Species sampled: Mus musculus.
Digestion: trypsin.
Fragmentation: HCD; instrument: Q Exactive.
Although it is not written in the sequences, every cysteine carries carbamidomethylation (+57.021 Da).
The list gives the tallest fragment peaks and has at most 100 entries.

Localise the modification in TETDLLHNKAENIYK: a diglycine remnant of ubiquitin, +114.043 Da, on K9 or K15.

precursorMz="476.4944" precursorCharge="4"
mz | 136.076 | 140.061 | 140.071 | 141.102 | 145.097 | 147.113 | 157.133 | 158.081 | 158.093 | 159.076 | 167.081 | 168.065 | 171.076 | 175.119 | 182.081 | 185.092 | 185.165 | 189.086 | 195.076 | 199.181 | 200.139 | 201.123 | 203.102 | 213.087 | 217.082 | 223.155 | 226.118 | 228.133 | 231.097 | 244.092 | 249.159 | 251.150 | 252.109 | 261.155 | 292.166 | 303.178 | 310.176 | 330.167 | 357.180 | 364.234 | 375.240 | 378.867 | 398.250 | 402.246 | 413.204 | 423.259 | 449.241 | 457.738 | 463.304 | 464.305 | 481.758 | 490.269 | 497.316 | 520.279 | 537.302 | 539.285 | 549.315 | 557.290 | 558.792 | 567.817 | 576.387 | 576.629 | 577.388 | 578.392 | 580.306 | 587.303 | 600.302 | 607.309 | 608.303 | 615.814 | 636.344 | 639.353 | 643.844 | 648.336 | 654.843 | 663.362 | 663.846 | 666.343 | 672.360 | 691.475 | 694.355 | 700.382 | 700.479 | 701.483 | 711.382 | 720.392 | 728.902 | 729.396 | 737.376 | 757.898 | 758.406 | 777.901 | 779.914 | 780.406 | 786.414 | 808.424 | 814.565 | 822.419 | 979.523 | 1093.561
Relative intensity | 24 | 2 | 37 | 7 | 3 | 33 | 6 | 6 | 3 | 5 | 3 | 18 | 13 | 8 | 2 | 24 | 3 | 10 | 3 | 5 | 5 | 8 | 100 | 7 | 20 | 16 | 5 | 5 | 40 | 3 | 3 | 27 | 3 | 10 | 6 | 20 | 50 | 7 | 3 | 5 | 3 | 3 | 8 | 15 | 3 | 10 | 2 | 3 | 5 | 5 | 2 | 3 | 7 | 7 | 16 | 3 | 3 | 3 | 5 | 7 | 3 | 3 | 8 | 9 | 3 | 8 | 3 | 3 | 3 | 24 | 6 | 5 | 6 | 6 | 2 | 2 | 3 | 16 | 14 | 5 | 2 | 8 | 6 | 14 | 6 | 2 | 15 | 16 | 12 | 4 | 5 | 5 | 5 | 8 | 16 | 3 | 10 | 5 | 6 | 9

The site is K9: TETDLLHNK[GG]AENIYK. What is seen for y1 at 147.113, y2 at 310.176 and y5 at 666.343 fits K9 and does not fit K15.

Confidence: near certain, 99%
Peak annotations: 136.08 Imm-Y; 147.11 y1; 189.09 int TD-CO; 200.14 int NI-CO; 203.10 a2; 213.09 b2-H2O; 217.08 int TD; 223.16 int LH-CO; 228.13 int NI; 231.10 b2; 244.09 int EN; 251.15 int LH; 252.11 int HN; 292.17 y2-H2O; 310.18 y2; 330.17 int TDL; 357.18 int ENI; 364.23 int LLH; 413.20 b10+++; 423.26 y3; 481.76 y7-NH3++; 490.27 y7++; 520.28 y4-NH3; 537.30 y4; 607.31 y9-NH3++; 615.81 y9++; 648.34 y5-H2O; 663.36 y10-H2O++; 663.85 y10-NH3++; 666.34 y5; 672.36 y10++; 720.39 y11-NH3++; 728.90 y11++; 737.38 y6; 777.90 y12-NH3++; 786.41 y12++; 979.52 y7; 1093.56 y8